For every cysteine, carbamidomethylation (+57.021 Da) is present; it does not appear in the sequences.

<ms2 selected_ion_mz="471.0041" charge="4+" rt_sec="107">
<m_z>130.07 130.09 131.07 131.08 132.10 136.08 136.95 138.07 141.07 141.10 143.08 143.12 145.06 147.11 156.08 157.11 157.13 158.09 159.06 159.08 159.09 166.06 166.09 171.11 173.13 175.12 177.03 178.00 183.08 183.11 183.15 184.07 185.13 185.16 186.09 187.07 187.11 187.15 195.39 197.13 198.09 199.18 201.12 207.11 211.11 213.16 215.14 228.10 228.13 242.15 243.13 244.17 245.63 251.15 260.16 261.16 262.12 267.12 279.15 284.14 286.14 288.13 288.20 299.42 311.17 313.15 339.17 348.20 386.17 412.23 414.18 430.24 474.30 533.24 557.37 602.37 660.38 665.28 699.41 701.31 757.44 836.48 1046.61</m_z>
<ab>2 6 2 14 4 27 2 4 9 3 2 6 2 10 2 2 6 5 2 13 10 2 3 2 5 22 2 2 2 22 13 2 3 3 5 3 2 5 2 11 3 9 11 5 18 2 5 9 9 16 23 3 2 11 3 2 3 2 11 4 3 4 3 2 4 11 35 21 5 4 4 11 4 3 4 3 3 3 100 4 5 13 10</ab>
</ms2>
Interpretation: ASGTSFNAVPLHPNTVLR, high
Calculated monoisotopic mass: 1879.9904 Da
Error: -1.7 ppm
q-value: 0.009
Protein: Zymogen granule membrane protein 16 (Zg16, Q8K0C5)
Species: Mus musculus
Interpreted peaks: 699.41 y6 | 175.12 y1 | 348.20 int PLH | 131.08 a2 | 836.48 y7 | 159.08 b2 | 313.15 int PNT | 1046.61 y9 | 141.07 b2-H2O | 158.09 y1-NH3 | 386.17 b5-H2O | 533.24 b6-H2O | 602.37 y5 | 198.09 b3-H2O | 288.20 y2 | 157.11 y1-H2O

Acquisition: The sample was sourced from Mus musculus. Fecal metaproteome; shotgun LC-MS/MS on a Q Exactive. Enzyme: trypsin. MS/MS acquired on Q Exactive.